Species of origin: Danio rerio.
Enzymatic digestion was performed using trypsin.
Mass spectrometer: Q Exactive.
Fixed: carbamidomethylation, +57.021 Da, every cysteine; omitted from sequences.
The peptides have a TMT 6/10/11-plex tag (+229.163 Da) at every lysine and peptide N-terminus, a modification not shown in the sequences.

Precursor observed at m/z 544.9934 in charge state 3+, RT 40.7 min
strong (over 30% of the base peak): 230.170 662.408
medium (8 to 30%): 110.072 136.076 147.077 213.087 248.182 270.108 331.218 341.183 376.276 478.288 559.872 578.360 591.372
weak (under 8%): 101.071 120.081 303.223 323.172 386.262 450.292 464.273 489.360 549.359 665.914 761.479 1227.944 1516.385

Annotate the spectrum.
tag ion (230.170) | b4 (662.408) | y1 (147.077) | int(PDG) (270.108) | b2 (478.288) | b3 (591.372) | b6^2 (559.872) | b1 (331.218) | b8^2 (665.914) | a1 (303.223) | b5 (761.479) | a2 (450.292) | Imm-Q (101.071) | Imm-F (120.081)

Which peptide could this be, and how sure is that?
TFIAVKPDGVQ (99%)

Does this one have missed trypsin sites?
None present.

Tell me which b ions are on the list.
b1, b2, b3, b4, b5, b6 and b8.

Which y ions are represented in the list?
y1.

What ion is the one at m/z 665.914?
Ion: b8^2. m/z: 665.914. Corresponds to the first 8 residues (TFIAVKPD), charge 2+.